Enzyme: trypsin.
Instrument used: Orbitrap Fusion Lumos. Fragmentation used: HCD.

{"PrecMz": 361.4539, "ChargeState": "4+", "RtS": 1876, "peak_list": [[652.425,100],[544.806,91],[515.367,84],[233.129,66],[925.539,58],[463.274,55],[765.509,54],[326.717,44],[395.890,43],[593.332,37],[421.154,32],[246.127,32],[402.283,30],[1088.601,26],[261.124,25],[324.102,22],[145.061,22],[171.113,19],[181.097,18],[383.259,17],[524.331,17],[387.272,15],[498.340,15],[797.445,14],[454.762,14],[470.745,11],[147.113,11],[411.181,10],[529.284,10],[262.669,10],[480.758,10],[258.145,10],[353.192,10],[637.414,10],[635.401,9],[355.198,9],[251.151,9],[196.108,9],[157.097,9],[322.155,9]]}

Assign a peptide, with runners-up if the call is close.
IGSPYC[+57.0215]LHLRVK
Reliability: secure
Alternatives: none found

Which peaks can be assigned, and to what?
int. GS = 145.061 | y1 = 147.113 | b2 = 171.113 | int. PY-CO = 233.129 | int. LH = 251.151 | b3 = 258.145 | int. PY = 261.124 | int. YC[+57.0215] = 324.102 | y5^2 = 326.717 | b4 = 355.198 | y6^2 = 383.259 | y9^3 = 395.890 | y3 = 402.283 | int. C[+57.0215]LH = 411.181 | int. PYC[+57.0215] = 421.154 | y7-NH3^2 = 454.762 | y7^2 = 463.274 | y4-NH3 = 498.340 | y4 = 515.367 | y8^2 = 544.806 | y9^2 = 593.332 | y5-NH3 = 635.401 | y5 = 652.425 | y6 = 765.509 | y7 = 925.539 | y8 = 1088.601

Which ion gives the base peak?
The identity of the m/z 652.425 peak is y5: the last 5 residues (HLRVK), charge 1+.

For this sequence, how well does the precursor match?
The theoretical m/z is 361.4539, which gives an error of +0.1 ppm.